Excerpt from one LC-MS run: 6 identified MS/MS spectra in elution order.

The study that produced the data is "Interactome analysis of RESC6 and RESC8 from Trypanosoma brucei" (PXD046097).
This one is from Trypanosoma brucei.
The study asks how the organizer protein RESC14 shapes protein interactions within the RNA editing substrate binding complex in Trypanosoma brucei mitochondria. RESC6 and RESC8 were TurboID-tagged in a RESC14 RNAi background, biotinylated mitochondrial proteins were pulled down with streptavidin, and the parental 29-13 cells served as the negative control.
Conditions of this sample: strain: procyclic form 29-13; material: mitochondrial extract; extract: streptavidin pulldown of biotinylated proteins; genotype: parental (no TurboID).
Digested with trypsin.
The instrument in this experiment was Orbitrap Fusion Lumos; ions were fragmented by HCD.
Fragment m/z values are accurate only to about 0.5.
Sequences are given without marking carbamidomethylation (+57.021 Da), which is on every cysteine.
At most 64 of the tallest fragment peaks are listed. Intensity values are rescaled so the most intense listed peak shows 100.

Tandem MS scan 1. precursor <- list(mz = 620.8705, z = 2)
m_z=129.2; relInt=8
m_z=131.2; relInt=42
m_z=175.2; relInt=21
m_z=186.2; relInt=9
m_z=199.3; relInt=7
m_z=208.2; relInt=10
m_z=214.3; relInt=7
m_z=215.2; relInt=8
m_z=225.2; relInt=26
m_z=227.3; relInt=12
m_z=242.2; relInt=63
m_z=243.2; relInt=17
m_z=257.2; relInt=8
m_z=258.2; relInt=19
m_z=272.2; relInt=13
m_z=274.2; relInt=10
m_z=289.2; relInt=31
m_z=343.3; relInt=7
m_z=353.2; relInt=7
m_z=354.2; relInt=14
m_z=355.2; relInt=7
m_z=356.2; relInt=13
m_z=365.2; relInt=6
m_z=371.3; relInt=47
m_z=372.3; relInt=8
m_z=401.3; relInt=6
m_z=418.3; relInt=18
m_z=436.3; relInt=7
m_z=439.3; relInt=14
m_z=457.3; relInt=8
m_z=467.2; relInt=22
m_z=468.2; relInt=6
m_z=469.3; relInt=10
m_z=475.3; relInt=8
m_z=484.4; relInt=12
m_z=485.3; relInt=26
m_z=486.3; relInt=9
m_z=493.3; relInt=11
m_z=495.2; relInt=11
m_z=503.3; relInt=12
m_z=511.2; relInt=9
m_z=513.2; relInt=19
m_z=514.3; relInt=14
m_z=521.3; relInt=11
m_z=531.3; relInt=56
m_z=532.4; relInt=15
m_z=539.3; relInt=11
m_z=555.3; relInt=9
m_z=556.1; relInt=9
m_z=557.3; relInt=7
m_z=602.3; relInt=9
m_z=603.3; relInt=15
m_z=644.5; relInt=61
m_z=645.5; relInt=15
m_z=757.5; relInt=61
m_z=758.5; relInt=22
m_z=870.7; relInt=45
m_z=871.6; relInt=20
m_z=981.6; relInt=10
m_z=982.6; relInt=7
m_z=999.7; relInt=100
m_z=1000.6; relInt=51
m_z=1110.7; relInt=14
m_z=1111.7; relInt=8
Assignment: LQELLILENR [very strong, 99%]
Molecular formula: C55H97N15O17
Theoretical neutral mass: 1239.7187 Da
Mass error: +6.2 ppm
Neutral mass: 1239.726 Da
Peak assignments:
m_z=129.2; relInt=8; ann=?
m_z=131.2; relInt=42; ann=?
m_z=175.2; relInt=21; ann=y1
m_z=186.2; relInt=9; ann=?
m_z=199.3; relInt=7; ann=?
m_z=208.2; relInt=10; ann=?
m_z=214.3; relInt=7; ann=a2
m_z=215.2; relInt=8; ann=?
m_z=225.2; relInt=26; ann=b2-NH3
m_z=227.3; relInt=12; ann=?
m_z=242.2; relInt=63; ann=b2
m_z=243.2; relInt=17; ann=?
m_z=257.2; relInt=8; ann=?
m_z=258.2; relInt=19; ann=?
m_z=272.2; relInt=13; ann=y2-NH3
m_z=274.2; relInt=10; ann=?
m_z=289.2; relInt=31; ann=y2
m_z=343.3; relInt=7; ann=a3
m_z=353.2; relInt=7; ann=b3-H2O
m_z=354.2; relInt=14; ann=b3-NH3
m_z=355.2; relInt=7; ann=?
m_z=356.2; relInt=13; ann=?
m_z=365.2; relInt=6; ann=?
m_z=371.3; relInt=47; ann=b3
m_z=372.3; relInt=8; ann=b3 13C
m_z=401.3; relInt=6; ann=y3-NH3
m_z=418.3; relInt=18; ann=y3
m_z=436.3; relInt=7; ann=?
m_z=439.3; relInt=14; ann=?
m_z=457.3; relInt=8; ann=?
m_z=467.2; relInt=22; ann=b4-NH3
m_z=468.2; relInt=6; ann=b4-NH3 13C
m_z=469.3; relInt=10; ann=?
m_z=475.3; relInt=8; ann=?
m_z=484.4; relInt=12; ann=b4
m_z=485.3; relInt=26; ann=?
m_z=486.3; relInt=9; ann=?
m_z=493.3; relInt=11; ann=?
m_z=495.2; relInt=11; ann=?
m_z=503.3; relInt=12; ann=?
m_z=511.2; relInt=9; ann=?
m_z=513.2; relInt=19; ann=?
m_z=514.3; relInt=14; ann=?
m_z=521.3; relInt=11; ann=?
m_z=531.3; relInt=56; ann=y4
m_z=532.4; relInt=15; ann=y4 13C
m_z=539.3; relInt=11; ann=?
m_z=555.3; relInt=9; ann=?
m_z=556.1; relInt=9; ann=?
m_z=557.3; relInt=7; ann=?
m_z=602.3; relInt=9; ann=?
m_z=603.3; relInt=15; ann=?
m_z=644.5; relInt=61; ann=y5
m_z=645.5; relInt=15; ann=y5 13C
m_z=757.5; relInt=61; ann=y6
m_z=758.5; relInt=22; ann=y6 13C
m_z=870.7; relInt=45; ann=y7
m_z=871.6; relInt=20; ann=y7 13C
m_z=981.6; relInt=10; ann=y8-H2O
m_z=982.6; relInt=7; ann=?
m_z=999.7; relInt=100; ann=y8
m_z=1000.6; relInt=51; ann=y8 13C
m_z=1110.7; relInt=14; ann=y9-NH3
m_z=1111.7; relInt=8; ann=y9-NH3 13C

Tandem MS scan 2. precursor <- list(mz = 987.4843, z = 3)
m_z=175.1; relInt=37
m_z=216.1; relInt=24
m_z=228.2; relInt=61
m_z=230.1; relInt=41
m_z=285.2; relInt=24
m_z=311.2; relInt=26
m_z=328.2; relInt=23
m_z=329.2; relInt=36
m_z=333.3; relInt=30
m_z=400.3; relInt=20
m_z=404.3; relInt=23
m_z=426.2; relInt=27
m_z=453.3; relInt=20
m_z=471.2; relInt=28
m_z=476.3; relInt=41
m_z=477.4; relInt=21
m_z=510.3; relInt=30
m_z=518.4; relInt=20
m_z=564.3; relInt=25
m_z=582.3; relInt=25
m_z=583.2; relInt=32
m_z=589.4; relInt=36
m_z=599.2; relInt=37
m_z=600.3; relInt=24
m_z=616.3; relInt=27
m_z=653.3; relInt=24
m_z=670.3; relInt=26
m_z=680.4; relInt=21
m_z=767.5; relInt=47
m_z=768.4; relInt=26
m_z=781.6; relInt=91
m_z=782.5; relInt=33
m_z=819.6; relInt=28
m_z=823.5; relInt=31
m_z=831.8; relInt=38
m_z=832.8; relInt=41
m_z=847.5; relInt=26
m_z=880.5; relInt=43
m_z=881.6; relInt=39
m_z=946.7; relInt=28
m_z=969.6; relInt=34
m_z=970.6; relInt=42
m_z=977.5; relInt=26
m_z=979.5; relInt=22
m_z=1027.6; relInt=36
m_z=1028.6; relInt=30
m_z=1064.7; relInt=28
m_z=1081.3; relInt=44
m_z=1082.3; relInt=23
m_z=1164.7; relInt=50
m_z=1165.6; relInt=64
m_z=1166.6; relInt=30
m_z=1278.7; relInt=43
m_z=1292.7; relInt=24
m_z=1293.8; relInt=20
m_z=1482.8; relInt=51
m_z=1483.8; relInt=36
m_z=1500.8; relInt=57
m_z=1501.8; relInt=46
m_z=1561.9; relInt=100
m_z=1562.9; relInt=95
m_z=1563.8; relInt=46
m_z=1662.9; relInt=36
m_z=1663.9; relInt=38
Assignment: SGNDNQALGNVEVTPTAQHFISAVGYDR [very strong, 99%]
Molecular formula: C126H194N38O45
Theoretical neutral mass: 2959.4060 Da
Mass error: +8.5 ppm
Neutral mass: 2959.431 Da
Peak assignments:
m_z=175.1; relInt=37; ann=y1
m_z=216.1; relInt=24; ann=?
m_z=228.2; relInt=61; ann=?
m_z=230.1; relInt=41; ann=?
m_z=285.2; relInt=24; ann=?
m_z=311.2; relInt=26; ann=?
m_z=328.2; relInt=23; ann=?
m_z=329.2; relInt=36; ann=?
m_z=333.3; relInt=30; ann=?
m_z=400.3; relInt=20; ann=?
m_z=404.3; relInt=23; ann=?
m_z=426.2; relInt=27; ann=?
m_z=453.3; relInt=20; ann=y3
m_z=471.2; relInt=28; ann=b5-NH3
m_z=476.3; relInt=41; ann=?
m_z=477.4; relInt=21; ann=?
m_z=510.3; relInt=30; ann=y4
m_z=518.4; relInt=20; ann=?
m_z=564.3; relInt=25; ann=?
m_z=582.3; relInt=25; ann=?
m_z=583.2; relInt=32; ann=?
m_z=589.4; relInt=36; ann=?
m_z=599.2; relInt=37; ann=b6-NH3
m_z=600.3; relInt=24; ann=?
m_z=616.3; relInt=27; ann=b6
m_z=653.3; relInt=24; ann=?
m_z=670.3; relInt=26; ann=b7-NH3
m_z=680.4; relInt=21; ann=y6
m_z=767.5; relInt=47; ann=y7
m_z=768.4; relInt=26; ann=y7 13C
m_z=781.6; relInt=91; ann=y14²⁺
m_z=782.5; relInt=33; ann=?
m_z=819.6; relInt=28; ann=?
m_z=823.5; relInt=31; ann=?
m_z=831.8; relInt=38; ann=y15²⁺
m_z=832.8; relInt=41; ann=?
m_z=847.5; relInt=26; ann=?
m_z=880.5; relInt=43; ann=y8
m_z=881.6; relInt=39; ann=?
m_z=946.7; relInt=28; ann=?
m_z=969.6; relInt=34; ann=?
m_z=970.6; relInt=42; ann=?
m_z=977.5; relInt=26; ann=?
m_z=979.5; relInt=22; ann=?
m_z=1027.6; relInt=36; ann=y9
m_z=1028.6; relInt=30; ann=y9 13C
m_z=1064.7; relInt=28; ann=?
m_z=1081.3; relInt=44; ann=y20²⁺
m_z=1082.3; relInt=23; ann=?
m_z=1164.7; relInt=50; ann=y10
m_z=1165.6; relInt=64; ann=?
m_z=1166.6; relInt=30; ann=?
m_z=1278.7; relInt=43; ann=?
m_z=1292.7; relInt=24; ann=y11
m_z=1293.8; relInt=20; ann=y11 13C
m_z=1482.8; relInt=51; ann=?
m_z=1483.8; relInt=36; ann=?
m_z=1500.8; relInt=57; ann=?
m_z=1501.8; relInt=46; ann=?
m_z=1561.9; relInt=100; ann=y14
m_z=1562.9; relInt=95; ann=y14 13C
m_z=1563.8; relInt=46; ann=?
m_z=1662.9; relInt=36; ann=y15
m_z=1663.9; relInt=38; ann=y15 13C

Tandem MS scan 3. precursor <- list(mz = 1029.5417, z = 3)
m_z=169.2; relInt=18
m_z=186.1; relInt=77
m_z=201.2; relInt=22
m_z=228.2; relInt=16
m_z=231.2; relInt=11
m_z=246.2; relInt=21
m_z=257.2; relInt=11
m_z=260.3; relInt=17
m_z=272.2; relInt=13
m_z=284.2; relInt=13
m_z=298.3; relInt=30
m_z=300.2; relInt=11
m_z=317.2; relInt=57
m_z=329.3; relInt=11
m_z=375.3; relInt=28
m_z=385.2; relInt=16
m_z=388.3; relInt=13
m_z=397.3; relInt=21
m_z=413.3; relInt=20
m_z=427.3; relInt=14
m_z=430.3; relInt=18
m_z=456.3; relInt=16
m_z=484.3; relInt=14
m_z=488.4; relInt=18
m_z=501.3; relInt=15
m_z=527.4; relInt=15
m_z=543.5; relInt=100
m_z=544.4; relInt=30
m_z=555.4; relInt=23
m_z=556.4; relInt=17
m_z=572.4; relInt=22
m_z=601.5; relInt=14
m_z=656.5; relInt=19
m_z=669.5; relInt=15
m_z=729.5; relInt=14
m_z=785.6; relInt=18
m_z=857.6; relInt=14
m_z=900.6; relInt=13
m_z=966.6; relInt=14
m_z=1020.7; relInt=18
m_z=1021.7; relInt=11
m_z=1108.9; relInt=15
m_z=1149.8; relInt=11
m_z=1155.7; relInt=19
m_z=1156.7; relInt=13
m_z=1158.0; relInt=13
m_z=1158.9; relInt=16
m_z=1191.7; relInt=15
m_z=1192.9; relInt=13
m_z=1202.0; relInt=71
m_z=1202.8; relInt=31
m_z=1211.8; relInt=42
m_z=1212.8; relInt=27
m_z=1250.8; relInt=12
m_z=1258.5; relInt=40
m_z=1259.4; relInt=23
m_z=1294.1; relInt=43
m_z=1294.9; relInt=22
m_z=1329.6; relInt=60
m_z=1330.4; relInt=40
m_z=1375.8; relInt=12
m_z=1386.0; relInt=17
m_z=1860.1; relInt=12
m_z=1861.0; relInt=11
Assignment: ANMIAAISVQRPGTQSSYPTLDELPAEVK [very strong, 99%]
Molecular formula: C134H220N36O45S
Theoretical neutral mass: 3085.5754 Da
Mass error: +9.0 ppm
Neutral mass: 3085.603 Da
Peak assignments:
m_z=169.2; relInt=18; ann=b2-NH3
m_z=186.1; relInt=77; ann=b2
m_z=201.2; relInt=22; ann=?
m_z=228.2; relInt=16; ann=y2-H2O
m_z=231.2; relInt=11; ann=?
m_z=246.2; relInt=21; ann=y2
m_z=257.2; relInt=11; ann=?
m_z=260.3; relInt=17; ann=?
m_z=272.2; relInt=13; ann=y5²⁺
m_z=284.2; relInt=13; ann=?
m_z=298.3; relInt=30; ann=?
m_z=300.2; relInt=11; ann=b3-NH3
m_z=317.2; relInt=57; ann=b3
m_z=329.3; relInt=11; ann=?
m_z=375.3; relInt=28; ann=y3
m_z=385.2; relInt=16; ann=?
m_z=388.3; relInt=13; ann=?
m_z=397.3; relInt=21; ann=?
m_z=413.3; relInt=20; ann=b4-NH3
m_z=427.3; relInt=14; ann=?
m_z=430.3; relInt=18; ann=b4
m_z=456.3; relInt=16; ann=?
m_z=484.3; relInt=14; ann=b5-NH3
m_z=488.4; relInt=18; ann=?
m_z=501.3; relInt=15; ann=b5
m_z=527.4; relInt=15; ann=?
m_z=543.5; relInt=100; ann=y5
m_z=544.4; relInt=30; ann=?
m_z=555.4; relInt=23; ann=b6-NH3
m_z=556.4; relInt=17; ann=?
m_z=572.4; relInt=22; ann=b6
m_z=601.5; relInt=14; ann=?
m_z=656.5; relInt=19; ann=y6
m_z=669.5; relInt=15; ann=?
m_z=729.5; relInt=14; ann=?
m_z=785.6; relInt=18; ann=y7
m_z=857.6; relInt=14; ann=?
m_z=900.6; relInt=13; ann=y8
m_z=966.6; relInt=14; ann=y18²⁺
m_z=1020.7; relInt=18; ann=?
m_z=1021.7; relInt=11; ann=?
m_z=1108.9; relInt=15; ann=y20²⁺
m_z=1149.8; relInt=11; ann=?
m_z=1155.7; relInt=19; ann=b11
m_z=1156.7; relInt=13; ann=b11 13C
m_z=1158.0; relInt=13; ann=y21²⁺
m_z=1158.9; relInt=16; ann=?
m_z=1191.7; relInt=15; ann=?
m_z=1192.9; relInt=13; ann=?
m_z=1202.0; relInt=71; ann=y22²⁺
m_z=1202.8; relInt=31; ann=?
m_z=1211.8; relInt=42; ann=y11
m_z=1212.8; relInt=27; ann=y11 13C
m_z=1250.8; relInt=12; ann=?
m_z=1258.5; relInt=40; ann=y23²⁺
m_z=1259.4; relInt=23; ann=?
m_z=1294.1; relInt=43; ann=y24²⁺
m_z=1294.9; relInt=22; ann=?
m_z=1329.6; relInt=60; ann=y25²⁺
m_z=1330.4; relInt=40; ann=?
m_z=1375.8; relInt=12; ann=?
m_z=1386.0; relInt=17; ann=y26²⁺
m_z=1860.1; relInt=12; ann=?
m_z=1861.0; relInt=11; ann=?

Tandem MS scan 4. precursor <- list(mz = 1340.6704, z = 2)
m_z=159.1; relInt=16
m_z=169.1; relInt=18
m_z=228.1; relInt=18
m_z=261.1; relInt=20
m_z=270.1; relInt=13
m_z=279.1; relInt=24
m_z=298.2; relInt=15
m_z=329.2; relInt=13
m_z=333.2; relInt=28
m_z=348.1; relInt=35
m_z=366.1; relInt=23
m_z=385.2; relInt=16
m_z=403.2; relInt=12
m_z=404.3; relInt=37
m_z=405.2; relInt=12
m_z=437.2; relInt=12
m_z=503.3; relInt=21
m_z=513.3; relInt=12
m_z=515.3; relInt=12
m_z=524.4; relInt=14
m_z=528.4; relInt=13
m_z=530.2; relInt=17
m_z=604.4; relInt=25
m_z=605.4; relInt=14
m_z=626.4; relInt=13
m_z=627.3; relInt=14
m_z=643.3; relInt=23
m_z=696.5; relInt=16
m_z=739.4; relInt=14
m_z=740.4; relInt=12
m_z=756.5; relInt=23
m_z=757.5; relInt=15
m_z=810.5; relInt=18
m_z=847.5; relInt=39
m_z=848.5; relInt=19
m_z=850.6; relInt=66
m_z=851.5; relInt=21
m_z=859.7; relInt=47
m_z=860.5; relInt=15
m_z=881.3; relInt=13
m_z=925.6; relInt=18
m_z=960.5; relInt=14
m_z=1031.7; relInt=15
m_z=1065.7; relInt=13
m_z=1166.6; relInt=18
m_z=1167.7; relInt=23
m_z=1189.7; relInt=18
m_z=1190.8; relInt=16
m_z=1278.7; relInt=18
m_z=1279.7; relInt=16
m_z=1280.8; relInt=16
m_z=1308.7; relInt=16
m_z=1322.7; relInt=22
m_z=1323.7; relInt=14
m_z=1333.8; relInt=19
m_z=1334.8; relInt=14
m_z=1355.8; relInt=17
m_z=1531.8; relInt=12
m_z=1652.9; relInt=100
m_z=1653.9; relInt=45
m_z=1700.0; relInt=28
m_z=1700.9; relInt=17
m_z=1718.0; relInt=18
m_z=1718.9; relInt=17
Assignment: GLFSSYPYIPEASTGAASAGGPAGPNIK [strong, 90%]
Molecular formula: C121H182N30O39
Theoretical neutral mass: 2679.3180 Da
Mass error: +3.1 ppm
Neutral mass: 2679.326 Da
Peak assignments:
m_z=159.1; relInt=16; ann=?
m_z=169.1; relInt=18; ann=?
m_z=228.1; relInt=18; ann=?
m_z=261.1; relInt=20; ann=?
m_z=270.1; relInt=13; ann=?
m_z=279.1; relInt=24; ann=?
m_z=298.2; relInt=15; ann=?
m_z=329.2; relInt=13; ann=?
m_z=333.2; relInt=28; ann=?
m_z=348.1; relInt=35; ann=?
m_z=366.1; relInt=23; ann=?
m_z=385.2; relInt=16; ann=?
m_z=403.2; relInt=12; ann=?
m_z=404.3; relInt=37; ann=?
m_z=405.2; relInt=12; ann=?
m_z=437.2; relInt=12; ann=?
m_z=503.3; relInt=21; ann=?
m_z=513.3; relInt=12; ann=?
m_z=515.3; relInt=12; ann=?
m_z=524.4; relInt=14; ann=?
m_z=528.4; relInt=13; ann=y5
m_z=530.2; relInt=17; ann=?
m_z=604.4; relInt=25; ann=?
m_z=605.4; relInt=14; ann=?
m_z=626.4; relInt=13; ann=?
m_z=627.3; relInt=14; ann=a6
m_z=643.3; relInt=23; ann=?
m_z=696.5; relInt=16; ann=y7
m_z=739.4; relInt=14; ann=?
m_z=740.4; relInt=12; ann=?
m_z=756.5; relInt=23; ann=?
m_z=757.5; relInt=15; ann=?
m_z=810.5; relInt=18; ann=y9
m_z=847.5; relInt=39; ann=?
m_z=848.5; relInt=19; ann=?
m_z=850.6; relInt=66; ann=?
m_z=851.5; relInt=21; ann=?
m_z=859.7; relInt=47; ann=?
m_z=860.5; relInt=15; ann=?
m_z=881.3; relInt=13; ann=y10
m_z=925.6; relInt=18; ann=?
m_z=960.5; relInt=14; ann=?
m_z=1031.7; relInt=15; ann=?
m_z=1065.7; relInt=13; ann=?
m_z=1166.6; relInt=18; ann=?
m_z=1167.7; relInt=23; ann=y14
m_z=1189.7; relInt=18; ann=?
m_z=1190.8; relInt=16; ann=?
m_z=1278.7; relInt=18; ann=?
m_z=1279.7; relInt=16; ann=?
m_z=1280.8; relInt=16; ann=?
m_z=1308.7; relInt=16; ann=?
m_z=1322.7; relInt=22; ann=?
m_z=1323.7; relInt=14; ann=?
m_z=1333.8; relInt=19; ann=?
m_z=1334.8; relInt=14; ann=?
m_z=1355.8; relInt=17; ann=y16
m_z=1531.8; relInt=12; ann=?
m_z=1652.9; relInt=100; ann=y19
m_z=1653.9; relInt=45; ann=y19 13C
m_z=1700.0; relInt=28; ann=?
m_z=1700.9; relInt=17; ann=?
m_z=1718.0; relInt=18; ann=?
m_z=1718.9; relInt=17; ann=?

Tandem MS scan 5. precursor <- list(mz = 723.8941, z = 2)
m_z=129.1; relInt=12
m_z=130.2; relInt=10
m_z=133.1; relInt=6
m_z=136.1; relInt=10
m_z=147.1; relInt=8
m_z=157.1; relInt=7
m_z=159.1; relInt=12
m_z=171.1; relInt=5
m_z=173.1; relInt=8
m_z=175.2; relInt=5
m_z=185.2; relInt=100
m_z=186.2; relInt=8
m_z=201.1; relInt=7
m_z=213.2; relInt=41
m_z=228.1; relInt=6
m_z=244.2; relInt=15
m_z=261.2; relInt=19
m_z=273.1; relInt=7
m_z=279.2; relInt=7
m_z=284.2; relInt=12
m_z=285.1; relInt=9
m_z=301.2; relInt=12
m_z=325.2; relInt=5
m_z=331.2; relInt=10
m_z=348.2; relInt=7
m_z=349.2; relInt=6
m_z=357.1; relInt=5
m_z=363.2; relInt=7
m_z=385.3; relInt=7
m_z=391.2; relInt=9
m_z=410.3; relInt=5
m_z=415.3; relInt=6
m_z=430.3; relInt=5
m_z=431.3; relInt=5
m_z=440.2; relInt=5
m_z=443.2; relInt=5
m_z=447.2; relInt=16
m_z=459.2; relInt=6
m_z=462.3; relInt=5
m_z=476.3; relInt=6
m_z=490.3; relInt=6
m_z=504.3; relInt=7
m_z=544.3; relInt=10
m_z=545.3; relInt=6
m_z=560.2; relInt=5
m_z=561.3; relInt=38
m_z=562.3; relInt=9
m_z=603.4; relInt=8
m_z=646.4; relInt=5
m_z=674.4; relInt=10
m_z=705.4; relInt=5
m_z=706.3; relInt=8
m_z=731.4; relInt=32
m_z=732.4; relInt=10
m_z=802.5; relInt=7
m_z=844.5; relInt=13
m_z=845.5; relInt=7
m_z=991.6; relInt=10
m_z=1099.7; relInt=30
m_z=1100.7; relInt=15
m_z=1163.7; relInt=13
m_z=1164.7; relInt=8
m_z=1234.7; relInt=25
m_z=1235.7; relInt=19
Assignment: VIAGDFLGINWNK [very strong, 99%]
Molecular formula: C68H103N17O18
Theoretical neutral mass: 1445.7667 Da
Mass error: +4.8 ppm
Neutral mass: 1445.774 Da
Peak assignments:
m_z=129.1; relInt=12; ann=y1-H2O
m_z=130.2; relInt=10; ann=?
m_z=133.1; relInt=6; ann=?
m_z=136.1; relInt=10; ann=?
m_z=147.1; relInt=8; ann=y1
m_z=157.1; relInt=7; ann=?
m_z=159.1; relInt=12; ann=imm W
m_z=171.1; relInt=5; ann=?
m_z=173.1; relInt=8; ann=?
m_z=175.2; relInt=5; ann=?
m_z=185.2; relInt=100; ann=a2
m_z=186.2; relInt=8; ann=?
m_z=201.1; relInt=7; ann=?
m_z=213.2; relInt=41; ann=b2
m_z=228.1; relInt=6; ann=?
m_z=244.2; relInt=15; ann=y2-NH3
m_z=261.2; relInt=19; ann=y2
m_z=273.1; relInt=7; ann=?
m_z=279.2; relInt=7; ann=?
m_z=284.2; relInt=12; ann=b3
m_z=285.1; relInt=9; ann=?
m_z=301.2; relInt=12; ann=?
m_z=325.2; relInt=5; ann=?
m_z=331.2; relInt=10; ann=?
m_z=348.2; relInt=7; ann=?
m_z=349.2; relInt=6; ann=?
m_z=357.1; relInt=5; ann=?
m_z=363.2; relInt=7; ann=?
m_z=385.3; relInt=7; ann=?
m_z=391.2; relInt=9; ann=?
m_z=410.3; relInt=5; ann=?
m_z=415.3; relInt=6; ann=?
m_z=430.3; relInt=5; ann=y3-NH3
m_z=431.3; relInt=5; ann=?
m_z=440.2; relInt=5; ann=?
m_z=443.2; relInt=5; ann=?
m_z=447.2; relInt=16; ann=y3
m_z=459.2; relInt=6; ann=?
m_z=462.3; relInt=5; ann=?
m_z=476.3; relInt=6; ann=?
m_z=490.3; relInt=6; ann=?
m_z=504.3; relInt=7; ann=?
m_z=544.3; relInt=10; ann=y4-NH3
m_z=545.3; relInt=6; ann=?
m_z=560.2; relInt=5; ann=?
m_z=561.3; relInt=38; ann=y4
m_z=562.3; relInt=9; ann=y4 13C
m_z=603.4; relInt=8; ann=b6
m_z=646.4; relInt=5; ann=?
m_z=674.4; relInt=10; ann=y5
m_z=705.4; relInt=5; ann=?
m_z=706.3; relInt=8; ann=?
m_z=731.4; relInt=32; ann=y6
m_z=732.4; relInt=10; ann=y6 13C
m_z=802.5; relInt=7; ann=?
m_z=844.5; relInt=13; ann=y7
m_z=845.5; relInt=7; ann=y7 13C
m_z=991.6; relInt=10; ann=y8
m_z=1099.7; relInt=30; ann=?
m_z=1100.7; relInt=15; ann=?
m_z=1163.7; relInt=13; ann=y10
m_z=1164.7; relInt=8; ann=y10 13C
m_z=1234.7; relInt=25; ann=y11
m_z=1235.7; relInt=19; ann=y11 13C

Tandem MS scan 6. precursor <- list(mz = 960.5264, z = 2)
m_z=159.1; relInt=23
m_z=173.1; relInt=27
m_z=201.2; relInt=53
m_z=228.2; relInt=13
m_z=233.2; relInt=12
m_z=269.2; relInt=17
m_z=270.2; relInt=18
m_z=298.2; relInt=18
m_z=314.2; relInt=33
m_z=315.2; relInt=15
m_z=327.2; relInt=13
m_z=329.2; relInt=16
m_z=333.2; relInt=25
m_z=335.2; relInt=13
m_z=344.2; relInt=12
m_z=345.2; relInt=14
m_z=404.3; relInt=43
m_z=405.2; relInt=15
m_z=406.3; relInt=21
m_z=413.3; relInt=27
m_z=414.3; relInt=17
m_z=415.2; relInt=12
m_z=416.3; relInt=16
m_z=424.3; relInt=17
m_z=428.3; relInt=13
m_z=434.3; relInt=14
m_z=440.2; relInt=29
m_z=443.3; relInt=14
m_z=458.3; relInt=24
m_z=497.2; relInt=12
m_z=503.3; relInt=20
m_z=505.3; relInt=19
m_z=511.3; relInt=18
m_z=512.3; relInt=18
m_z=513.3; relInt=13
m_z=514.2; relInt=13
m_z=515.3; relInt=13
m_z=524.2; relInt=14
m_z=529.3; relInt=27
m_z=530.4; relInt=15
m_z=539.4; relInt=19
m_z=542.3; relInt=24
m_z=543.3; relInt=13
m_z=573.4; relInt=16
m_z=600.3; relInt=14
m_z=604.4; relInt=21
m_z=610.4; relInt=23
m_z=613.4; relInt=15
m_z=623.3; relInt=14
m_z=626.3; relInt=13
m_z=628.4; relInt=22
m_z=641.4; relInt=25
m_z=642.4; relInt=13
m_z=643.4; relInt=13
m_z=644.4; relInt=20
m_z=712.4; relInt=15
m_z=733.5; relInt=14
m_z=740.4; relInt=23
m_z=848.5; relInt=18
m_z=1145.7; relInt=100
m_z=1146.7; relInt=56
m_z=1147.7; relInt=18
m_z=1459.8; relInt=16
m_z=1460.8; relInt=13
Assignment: SLIFGSGLPTVDEVVATSK [very strong, 99%]
Molecular formula: C86H142N20O29
Theoretical neutral mass: 1919.0252 Da
Mass error: +6.8 ppm
Neutral mass: 1919.038 Da
Peak assignments:
m_z=159.1; relInt=23; ann=?
m_z=173.1; relInt=27; ann=a2
m_z=201.2; relInt=53; ann=b2
m_z=228.2; relInt=13; ann=?
m_z=233.2; relInt=12; ann=?
m_z=269.2; relInt=17; ann=?
m_z=270.2; relInt=18; ann=?
m_z=298.2; relInt=18; ann=?
m_z=314.2; relInt=33; ann=b3
m_z=315.2; relInt=15; ann=?
m_z=327.2; relInt=13; ann=?
m_z=329.2; relInt=16; ann=?
m_z=333.2; relInt=25; ann=?
m_z=335.2; relInt=13; ann=y3
m_z=344.2; relInt=12; ann=?
m_z=345.2; relInt=14; ann=?
m_z=404.3; relInt=43; ann=?
m_z=405.2; relInt=15; ann=?
m_z=406.3; relInt=21; ann=y4
m_z=413.3; relInt=27; ann=?
m_z=414.3; relInt=17; ann=?
m_z=415.2; relInt=12; ann=?
m_z=416.3; relInt=16; ann=?
m_z=424.3; relInt=17; ann=?
m_z=428.3; relInt=13; ann=?
m_z=434.3; relInt=14; ann=?
m_z=440.2; relInt=29; ann=?
m_z=443.3; relInt=14; ann=b4-H2O
m_z=458.3; relInt=24; ann=?
m_z=497.2; relInt=12; ann=?
m_z=503.3; relInt=20; ann=?
m_z=505.3; relInt=19; ann=y5
m_z=511.3; relInt=18; ann=?
m_z=512.3; relInt=18; ann=?
m_z=513.3; relInt=13; ann=?
m_z=514.2; relInt=13; ann=?
m_z=515.3; relInt=13; ann=?
m_z=524.2; relInt=14; ann=?
m_z=529.3; relInt=27; ann=?
m_z=530.4; relInt=15; ann=?
m_z=539.4; relInt=19; ann=?
m_z=542.3; relInt=24; ann=?
m_z=543.3; relInt=13; ann=?
m_z=573.4; relInt=16; ann=y11²⁺
m_z=600.3; relInt=14; ann=?
m_z=604.4; relInt=21; ann=y6
m_z=610.4; relInt=23; ann=?
m_z=613.4; relInt=15; ann=?
m_z=623.3; relInt=14; ann=?
m_z=626.3; relInt=13; ann=?
m_z=628.4; relInt=22; ann=?
m_z=641.4; relInt=25; ann=?
m_z=642.4; relInt=13; ann=?
m_z=643.4; relInt=13; ann=?
m_z=644.4; relInt=20; ann=b7-H2O
m_z=712.4; relInt=15; ann=?
m_z=733.5; relInt=14; ann=y7
m_z=740.4; relInt=23; ann=?
m_z=848.5; relInt=18; ann=y8
m_z=1145.7; relInt=100; ann=y11
m_z=1146.7; relInt=56; ann=y11 13C
m_z=1147.7; relInt=18; ann=?
m_z=1459.8; relInt=16; ann=y15
m_z=1460.8; relInt=13; ann=y15 13C